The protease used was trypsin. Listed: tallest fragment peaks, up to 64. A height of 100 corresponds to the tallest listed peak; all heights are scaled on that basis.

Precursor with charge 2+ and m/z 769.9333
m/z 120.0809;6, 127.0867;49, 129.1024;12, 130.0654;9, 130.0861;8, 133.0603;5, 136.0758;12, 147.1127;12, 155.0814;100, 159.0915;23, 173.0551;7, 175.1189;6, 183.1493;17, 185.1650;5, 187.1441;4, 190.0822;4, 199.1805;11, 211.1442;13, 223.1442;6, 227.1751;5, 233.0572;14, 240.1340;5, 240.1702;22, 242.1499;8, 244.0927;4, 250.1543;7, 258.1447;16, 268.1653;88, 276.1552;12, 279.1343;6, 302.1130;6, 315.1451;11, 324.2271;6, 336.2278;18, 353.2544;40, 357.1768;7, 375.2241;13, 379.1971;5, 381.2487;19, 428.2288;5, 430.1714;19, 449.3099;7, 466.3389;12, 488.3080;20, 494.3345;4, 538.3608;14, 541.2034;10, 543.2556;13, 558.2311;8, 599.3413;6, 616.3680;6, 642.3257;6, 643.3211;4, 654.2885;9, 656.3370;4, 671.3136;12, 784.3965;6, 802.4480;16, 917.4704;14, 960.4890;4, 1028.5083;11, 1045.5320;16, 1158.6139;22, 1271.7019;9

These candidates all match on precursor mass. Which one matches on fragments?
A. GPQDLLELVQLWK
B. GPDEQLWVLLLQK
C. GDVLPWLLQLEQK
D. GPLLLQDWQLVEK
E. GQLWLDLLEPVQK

D
b and y ions with a match: 2 for A, 2 for B, 2 for C, 14 for D and 1 for E.

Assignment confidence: firm
Fragment assignments: b2 = 155.0814 | b3 = 268.1653 | a2 = 127.0867 | a4 = 353.2544 | imm W = 159.0915 | a3 = 240.1702 | y9 = 1158.6139 | y4 = 488.3080 | internal-QDW = 430.1714 | b4 = 381.2487 | internal-PL-CO = 183.1493 | y6 = 802.4480 | y8 = 1045.5320 | y2-H2O = 258.1447 | y7 = 917.4704 | internal-LQDW = 543.2556 | y3 = 375.2241 | internal-PL = 211.1442 | a5 = 466.3389 | y2 = 276.1552 | y1 = 147.1127 | y1-H2O = 129.1024 | y8-NH3 = 1028.5083 | internal-WQ = 315.1451 | internal-LL-CO = 199.1805 | y10 = 1271.7019 | internal-LQ = 242.1499 | y1-NH3 = 130.0861 | internal-QDWQ = 558.2311 | internal-LQD = 357.1768 | b3-H2O = 250.1543 | internal-PLL = 324.2271 | internal-DW = 302.1130 | y5 = 616.3680 | y5-NH3 = 599.3413 | internal-LL = 227.1751 | internal-WQL = 428.2288 | internal-QD = 244.0927 | b5 = 494.3345